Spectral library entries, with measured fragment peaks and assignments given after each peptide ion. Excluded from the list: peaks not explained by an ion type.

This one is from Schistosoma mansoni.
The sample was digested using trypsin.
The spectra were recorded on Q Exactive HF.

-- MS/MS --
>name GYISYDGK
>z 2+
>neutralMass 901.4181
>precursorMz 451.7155
M/Z & I & ion \\
84.081 & 122 & immonium K-NH3 \\
86.097 & 999 & immonium L/I \\
129.102 & 172 & y1-H2O \\
130.086 & 45 & y1-NH3 \\
136.075 & 619 & immonium Y \\
147.113 & 85 & y1 \\
173.128 & 27 & int. IS-CO \\
186.123 & 60 & y2-H2O \\
193.097 & 970 & a2 \\
201.123 & 68 & int. IS \\
204.134 & 332 & y2 \\
221.092 & 147 & b2 \\
223.107 & 100 & int. SY-CO \\
251.102 & 39 & int. SY \\
301.150 & 48 & y3-H2O \\
319.161 & 280 & y3 \\
366.130 & 44 & int. SYD \\
479.214 & 27 & int. ISYD \\
482.223 & 206 & y4 \\
551.247 & 45 & y5-H2O \\
569.255 & 697 & y5 \\
664.329 & 18 & y6-H2O \\
682.340 & 302 & y6 \\
Match probability: 99%

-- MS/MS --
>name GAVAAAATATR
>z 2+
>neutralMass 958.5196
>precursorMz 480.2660
M/Z & I & ion \\
72.081 & 920 & immonium V \\
74.060 & 21 & immonium T \\
101.071 & 55 & a2 \\
115.086 & 36 & int. AA-CO \\
129.065 & 52 & b2 \\
143.081 & 65 & int. AA \\
143.117 & 58 & int. AV-CO \\
158.092 & 26 & y1-NH3 \\
171.112 & 104 & int. AV \\
175.118 & 116 & y1 \\
200.139 & 30 & a3 \\
228.134 & 408 & b3 \\
242.149 & 29 & int. AVA \\
259.139 & 75 & y2-NH3 \\
271.176 & 86 & a4 \\
299.171 & 87 & b4 \\
330.177 & 32 & y3-NH3 \\
342.213 & 36 & a5 \\
347.202 & 38 & y3 \\
370.209 & 19 & b5 \\
431.222 & 20 & y4-NH3 \\
448.251 & 165 & y4 \\
519.287 & 475 & y5 \\
572.313 & 42 & y6-H2O \\
590.324 & 812 & y6 \\
643.357 & 22 & y7-H2O \\
661.362 & 975 & y7 \\
732.397 & 999 & y8 \\
831.460 & 37 & y9 \\
Match probability: 99%

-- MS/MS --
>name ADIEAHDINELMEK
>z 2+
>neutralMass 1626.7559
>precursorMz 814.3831
M/Z & I & ion \\
129.102 & 514 & y1-H2O \\
130.086 & 406 & y1-NH3 \\
147.112 & 519 & y1 \\
187.071 & 110 & b2 \\
201.123 & 167 & int. DI-CO \\
209.103 & 74 & int. AH \\
229.117 & 89 & int. DI \\
243.134 & 147 & int. IE \\
253.093 & 309 & int. HD \\
258.144 & 640 & y2-H2O \\
261.090 & 114 & int. ME \\
276.156 & 361 & y2 \\
300.155 & 230 & b3 \\
324.131 & 120 & int. AHD \\
401.203 & 65 & a4 \\
407.194 & 529 & y3 \\
429.198 & 160 & b4 \\
472.204 & 144 & int. DINE \\
520.281 & 157 & y4 \\
637.293 & 198 & b6 \\
752.321 & 454 & b7 \\
763.364 & 272 & y6 \\
837.404 & 113 & a8 \\
865.409 & 506 & b8 \\
876.447 & 363 & y7 \\
979.449 & 155 & b9 \\
991.475 & 927 & y8 \\
1108.483 & 999 & b10 \\
1128.533 & 722 & y9 \\
1199.569 & 312 & y10 \\
1221.573 & 688 & b11 \\
1328.615 & 196 & y11 \\
Match probability: 99%

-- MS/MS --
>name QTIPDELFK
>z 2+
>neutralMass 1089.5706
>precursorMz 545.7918
M/Z & I & ion \\
84.045 & 196 & immonium E-H2O \\
84.081 & 165 & immonium K-NH3 \\
86.097 & 999 & immonium L/I \\
101.071 & 154 & a1 \\
102.055 & 62 & immonium E \\
120.081 & 368 & immonium F \\
129.102 & 225 & y1-H2O \\
130.086 & 119 & y1-NH3 \\
147.112 & 189 & y1 \\
197.128 & 54 & int. TI-H2O \\
212.102 & 158 & b2-H2O \\
213.087 & 130 & b2-NH3 \\
215.139 & 86 & int. TI \\
230.113 & 74 & b2 \\
294.181 & 154 & y2 \\
325.187 & 57 & b3-H2O \\
342.129 & 253 & int. PDE \\
374.697 & 63 & y6^2+ \\
407.266 & 54 & y3 \\
427.218 & 29 & int. TIPD \\
455.212 & 248 & int. IPDE \\
518.300 & 46 & y4-H2O \\
536.308 & 78 & y4 \\
602.282 & 32 & int. PDELF \\
651.335 & 124 & y5 \\
666.311 & 113 & b6-H2O \\
748.385 & 662 & y6 \\
779.395 & 71 & b7-H2O \\
861.471 & 44 & y7 \\
Match probability: 99%